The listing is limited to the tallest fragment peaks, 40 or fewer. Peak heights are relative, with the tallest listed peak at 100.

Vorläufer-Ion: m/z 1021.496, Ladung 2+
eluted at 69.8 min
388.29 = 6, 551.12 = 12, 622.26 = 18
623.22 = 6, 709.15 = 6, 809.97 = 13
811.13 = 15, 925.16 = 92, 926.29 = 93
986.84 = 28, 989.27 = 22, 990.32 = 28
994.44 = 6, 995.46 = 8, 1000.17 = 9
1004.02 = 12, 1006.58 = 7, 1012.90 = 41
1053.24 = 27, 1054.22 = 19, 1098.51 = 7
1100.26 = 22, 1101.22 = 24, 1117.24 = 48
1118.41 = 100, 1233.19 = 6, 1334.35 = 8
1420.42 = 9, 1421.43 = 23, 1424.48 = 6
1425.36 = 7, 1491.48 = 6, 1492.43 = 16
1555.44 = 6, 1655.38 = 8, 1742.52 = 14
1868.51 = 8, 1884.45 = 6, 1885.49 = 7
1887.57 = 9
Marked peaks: 989.27 [y8]; 1117.24 [y9]; 1420.42 [y12]; 1491.48 [y13]; 388.29 [b2]; 551.12 [b3]; 622.26 [b4]; 709.15 [b5]; 809.97 [b6]; 925.16 [b7]; 1053.24 [b8]; 1100.26 [y9-NH3]; 623.22 [b4 13C]; 1054.22 [b8 13C]
First choice: (tmt)-ASYASTDQPSWMELAR - high
Modifications: a TMT 6/10/11-plex tag on the N-terminus
Calculated monoisotopic mass: 2040.9778 Da
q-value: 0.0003
Protein match: Capping protein inhibiting regulator of actin like (Cracdl, E9Q3M9)
Residues: 1146-1161

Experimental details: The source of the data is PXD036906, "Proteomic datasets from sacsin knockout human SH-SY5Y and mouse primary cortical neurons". The sample analysed here came from Mus musculus. Enzyme used for proteolysis: trypsin. The data were collected using CID fragmentation. Fragment tolerance: 0.5 m/z.